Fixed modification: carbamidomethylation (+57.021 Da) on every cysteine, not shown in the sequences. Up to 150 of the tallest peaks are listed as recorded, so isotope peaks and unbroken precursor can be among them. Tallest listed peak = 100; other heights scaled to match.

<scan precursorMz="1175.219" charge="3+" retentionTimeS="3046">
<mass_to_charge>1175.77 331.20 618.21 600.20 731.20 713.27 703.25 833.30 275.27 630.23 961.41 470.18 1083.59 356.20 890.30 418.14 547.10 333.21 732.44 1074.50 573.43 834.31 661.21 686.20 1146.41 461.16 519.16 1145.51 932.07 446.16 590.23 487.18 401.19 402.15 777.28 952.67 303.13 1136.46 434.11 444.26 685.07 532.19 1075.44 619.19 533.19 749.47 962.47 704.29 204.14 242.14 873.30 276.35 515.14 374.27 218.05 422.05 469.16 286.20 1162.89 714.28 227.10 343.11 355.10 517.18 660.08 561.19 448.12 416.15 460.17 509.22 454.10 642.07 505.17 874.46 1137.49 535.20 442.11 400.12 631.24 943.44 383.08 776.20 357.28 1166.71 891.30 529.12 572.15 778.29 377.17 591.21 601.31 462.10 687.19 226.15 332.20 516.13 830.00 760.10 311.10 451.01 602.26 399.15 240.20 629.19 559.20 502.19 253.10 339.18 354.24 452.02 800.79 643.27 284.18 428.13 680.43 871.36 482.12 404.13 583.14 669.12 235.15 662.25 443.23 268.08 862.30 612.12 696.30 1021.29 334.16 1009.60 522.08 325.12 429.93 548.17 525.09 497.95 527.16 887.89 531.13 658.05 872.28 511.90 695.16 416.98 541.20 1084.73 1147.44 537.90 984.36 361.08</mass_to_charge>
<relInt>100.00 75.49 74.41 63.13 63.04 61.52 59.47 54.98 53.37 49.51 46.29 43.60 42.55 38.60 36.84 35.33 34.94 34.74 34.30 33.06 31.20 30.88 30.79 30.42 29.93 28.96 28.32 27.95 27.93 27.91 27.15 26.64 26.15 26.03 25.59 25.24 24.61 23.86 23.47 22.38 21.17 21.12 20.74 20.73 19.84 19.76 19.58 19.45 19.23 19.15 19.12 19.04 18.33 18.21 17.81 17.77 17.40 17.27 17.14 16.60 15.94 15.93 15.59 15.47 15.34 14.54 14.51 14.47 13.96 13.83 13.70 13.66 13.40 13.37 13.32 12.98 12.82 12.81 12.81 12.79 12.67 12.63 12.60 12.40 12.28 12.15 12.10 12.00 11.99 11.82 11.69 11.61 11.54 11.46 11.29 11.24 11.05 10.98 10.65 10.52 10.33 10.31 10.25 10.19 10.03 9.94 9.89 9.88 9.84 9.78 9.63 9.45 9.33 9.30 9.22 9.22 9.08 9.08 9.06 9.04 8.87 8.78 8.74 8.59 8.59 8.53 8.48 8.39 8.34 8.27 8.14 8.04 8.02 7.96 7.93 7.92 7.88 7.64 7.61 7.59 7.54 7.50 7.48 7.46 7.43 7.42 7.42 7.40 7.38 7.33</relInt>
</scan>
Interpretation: LATDCGIPEENCFIMDNGEVLALKGDEASVAGK [99%]
Monoisotopic mass: 3522.6317 Da; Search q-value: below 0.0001; Protein: Ribonuclease J1 (rnjA, Q45493); Position in protein: 402-434; Species: Bacillus subtilis; Neutral mass: 3522.635 Da; Residues whose order the peaks leave open: L1-T3, P8-I14, M15-L21, G25-D26, S29-A31, G32-K33
Assignments: y2 204.14, y5 461.16, y6 532.19, y7 661.21, y9 833.30, y10 961.41, y11 1074.50, y12 1145.51, y12^2 573.43, y19^2 952.67, b3 286.20, b4 401.19, b5 561.19, b6 618.21, b7 731.20, y4-H2O 356.20, b3-H2O 268.08, b4-H2O 383.08, b6-H2O 600.20, b7-H2O 713.27, y10-H2O or y19-H2O^2 943.44, y4-H2O isotope 357.28, y5 isotope 462.10, b6-H2O isotope 601.31, b6 isotope 619.19, y7 isotope 662.25, b7-H2O isotope 714.28, y9 isotope 834.31, y10 isotope 962.47, y11 isotope 1075.44

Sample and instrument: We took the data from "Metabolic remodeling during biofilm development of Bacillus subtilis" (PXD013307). Organism: Bacillus subtilis subsp. subtilis NCIB 3610 = ATCC 6051 = DSM 10. Recorded for this sample: strain: NCIB 3610; material: pellicle biofilm cells; time: 32 h. The peptides come from proteins digested with trypsin. Fragmentation: HCD. MS2 resolution: low (0.5 m/z tolerance).